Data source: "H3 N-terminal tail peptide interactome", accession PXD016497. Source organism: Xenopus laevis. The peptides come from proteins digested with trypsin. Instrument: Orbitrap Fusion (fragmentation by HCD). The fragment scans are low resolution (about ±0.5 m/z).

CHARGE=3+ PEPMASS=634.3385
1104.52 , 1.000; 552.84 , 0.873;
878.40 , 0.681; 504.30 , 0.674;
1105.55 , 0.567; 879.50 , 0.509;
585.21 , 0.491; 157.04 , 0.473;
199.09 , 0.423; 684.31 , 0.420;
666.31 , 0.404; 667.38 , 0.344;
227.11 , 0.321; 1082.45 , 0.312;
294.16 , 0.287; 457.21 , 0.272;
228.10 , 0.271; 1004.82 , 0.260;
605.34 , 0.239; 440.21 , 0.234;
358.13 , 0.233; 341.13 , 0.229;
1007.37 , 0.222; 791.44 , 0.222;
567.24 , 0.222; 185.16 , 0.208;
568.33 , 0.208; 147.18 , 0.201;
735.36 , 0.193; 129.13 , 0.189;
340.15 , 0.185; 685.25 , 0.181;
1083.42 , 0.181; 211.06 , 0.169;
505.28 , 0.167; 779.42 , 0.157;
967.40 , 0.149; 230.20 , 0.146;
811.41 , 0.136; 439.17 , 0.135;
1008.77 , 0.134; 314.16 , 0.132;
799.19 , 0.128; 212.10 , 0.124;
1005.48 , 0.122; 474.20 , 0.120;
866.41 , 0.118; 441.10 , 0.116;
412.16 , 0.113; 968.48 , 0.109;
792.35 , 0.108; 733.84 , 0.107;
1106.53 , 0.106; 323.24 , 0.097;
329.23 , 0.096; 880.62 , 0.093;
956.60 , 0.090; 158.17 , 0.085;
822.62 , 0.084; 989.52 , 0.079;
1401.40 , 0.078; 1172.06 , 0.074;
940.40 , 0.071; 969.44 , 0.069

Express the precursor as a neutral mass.
It comes to 1899.994 Da, via (m/z − 1.00728) × 3.

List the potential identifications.
1. QTQVQVLPESGETPLFK	near certain

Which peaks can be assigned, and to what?
147.18: y1
294.16: y2
504.30: y4
605.34: y5
791.44: y7
878.40: y8
1007.37: y9
1104.52: y10
552.84: y10(2+)
230.20: b2
358.13: b3
457.21: b4
585.21: b5
684.31: b6
129.13: y1-H2O
989.52: y9-H2O
340.15: b3-H2O
341.13: b3-NH3
567.24: b5-H2O
666.31: b6-H2O
779.42: b7-H2O
1005.48: b9-H2O
440.21: b4-NH3 or y8(2+)
505.28: y4+i
685.25: b6+i
792.35: y7+i
1105.55: y10+i